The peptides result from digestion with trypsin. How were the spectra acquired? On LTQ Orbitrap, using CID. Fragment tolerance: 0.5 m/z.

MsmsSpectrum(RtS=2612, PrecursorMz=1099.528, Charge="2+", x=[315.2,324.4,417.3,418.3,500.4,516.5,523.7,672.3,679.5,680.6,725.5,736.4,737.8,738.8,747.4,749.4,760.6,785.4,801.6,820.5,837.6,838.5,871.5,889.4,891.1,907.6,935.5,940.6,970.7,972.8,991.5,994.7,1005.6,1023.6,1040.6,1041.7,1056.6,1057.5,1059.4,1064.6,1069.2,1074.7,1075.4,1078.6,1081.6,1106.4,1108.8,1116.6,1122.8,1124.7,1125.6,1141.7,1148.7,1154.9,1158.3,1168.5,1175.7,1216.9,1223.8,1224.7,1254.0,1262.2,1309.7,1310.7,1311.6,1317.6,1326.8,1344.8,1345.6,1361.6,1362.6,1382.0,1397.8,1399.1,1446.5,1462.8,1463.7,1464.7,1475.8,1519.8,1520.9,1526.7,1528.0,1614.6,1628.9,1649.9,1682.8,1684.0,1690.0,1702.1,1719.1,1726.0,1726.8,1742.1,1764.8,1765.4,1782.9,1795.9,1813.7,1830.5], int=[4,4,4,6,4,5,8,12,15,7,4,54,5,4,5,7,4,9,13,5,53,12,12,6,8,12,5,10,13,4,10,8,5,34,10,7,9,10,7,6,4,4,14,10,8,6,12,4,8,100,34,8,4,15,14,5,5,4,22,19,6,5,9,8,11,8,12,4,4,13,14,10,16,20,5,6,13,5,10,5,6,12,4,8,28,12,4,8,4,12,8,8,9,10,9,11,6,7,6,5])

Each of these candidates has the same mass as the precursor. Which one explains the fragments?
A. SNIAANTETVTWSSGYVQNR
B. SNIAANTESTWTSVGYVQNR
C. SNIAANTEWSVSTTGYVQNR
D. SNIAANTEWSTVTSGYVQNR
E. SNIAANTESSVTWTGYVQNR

E = SNIAANTESSVTWTGYVQNR. Matched fragment ions of the b and y series: 14 for A, 17 for B, 18 for C, 18 for D and 22 for E.

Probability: 0.99
What each peak is:
- y3, 417.3
- y4, 516.5
- y5, 679.5
- y6, 736.4
- y7, 837.6
- y8, 1023.6
- y9, 1124.7
- y10, 1223.8
- y12, 1397.8
- y13, 1526.7
- y15, 1742.1
- b3, 315.2
- b7, 672.3
- b8, 801.6
- b11, 1074.7
- b12, 1175.7
- b13, 1361.6
- b14, 1462.8
- b15, 1519.8
- b16, 1682.8
- y7-NH3, 820.5
- y8-H2O, 1005.6
- y16-NH3, 1795.9
- b9-NH3, 871.5
- b11-H2O, 1056.6
- b11-NH3, 1057.5
- b13-NH3, 1344.8
- b17-NH3, 1764.8
- y5 iso1, 680.6
- y7 iso1, 838.5
- y9 iso1, 1125.6
- y10 iso1, 1224.7
- b13 iso1, 1362.6